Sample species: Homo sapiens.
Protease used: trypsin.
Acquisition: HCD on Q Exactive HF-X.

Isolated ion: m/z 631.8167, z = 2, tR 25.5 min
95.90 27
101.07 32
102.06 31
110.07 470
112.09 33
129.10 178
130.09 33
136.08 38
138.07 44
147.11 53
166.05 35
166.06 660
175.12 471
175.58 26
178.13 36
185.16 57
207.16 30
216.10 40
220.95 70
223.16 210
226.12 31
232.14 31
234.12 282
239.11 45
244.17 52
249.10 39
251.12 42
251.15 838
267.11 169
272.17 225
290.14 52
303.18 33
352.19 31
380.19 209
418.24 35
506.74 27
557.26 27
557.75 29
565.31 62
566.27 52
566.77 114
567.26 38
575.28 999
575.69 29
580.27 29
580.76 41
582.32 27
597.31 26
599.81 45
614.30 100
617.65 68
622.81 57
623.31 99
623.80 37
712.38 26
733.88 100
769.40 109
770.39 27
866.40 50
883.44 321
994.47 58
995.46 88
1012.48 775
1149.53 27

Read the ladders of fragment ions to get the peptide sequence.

Precursor (2+) at m/z 631.8167: neutral mass 1261.619 Da.

y ladder from the C-terminus, baseline water + proton = 19.018:
y1 175.12: +156.10 = R
y2 290.14: +115.02 = D
y3 418.24: +128.10 = K
y4 565.31: +147.07 = F
y5 712.38: +147.07 = F
y6 769.40: +57.02 = G
y7 883.44: +114.04 = N
y8 1012.48: +129.04 = E
y9 1149.53: +137.05 = H
From the last y ion to the intact peptide (MH+): 113.10 = L/I

Starting from a proton (1.007), the b series reads from the N-terminus:
b2 251.15: +250.14 = a gap consistent with H + L/I
b3 380.19: +129.04 = E

The peptide comes out as IHENGFFKDR, calculated mass 1261.620 Da. These steps cannot tell L from I.

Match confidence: 0.99
Assignments:
* 102.06 = E immonium
* 110.07 = H immonium
* 112.09 = R-NH3 immonium
* 175.12 = y(1)+
* 223.16 = a(2)+
* 239.11 = int. HE-CO
* 249.10 = int. HE-H2O
* 251.15 = b(2)+
* 267.11 = int. HE
* 290.14 = y(2)+
* 380.19 = b(3)+
* 418.24 = y(3)+
* 506.74 = y(8)++
* 565.31 = y(4)+
* 566.27 = y(9)-H2O++
* 566.77 = y(9)-NH3++
* 575.28 = y(9)++
* 622.81 = precursor-H2O++
* 623.31 = precursor-NH3++
* 712.38 = y(5)+
* 769.40 = y(6)+
* 883.44 = y(7)+
* 994.47 = y(8)-H2O+
* 995.46 = y(8)-NH3+
* 1012.48 = y(8)+
* 1149.53 = y(9)+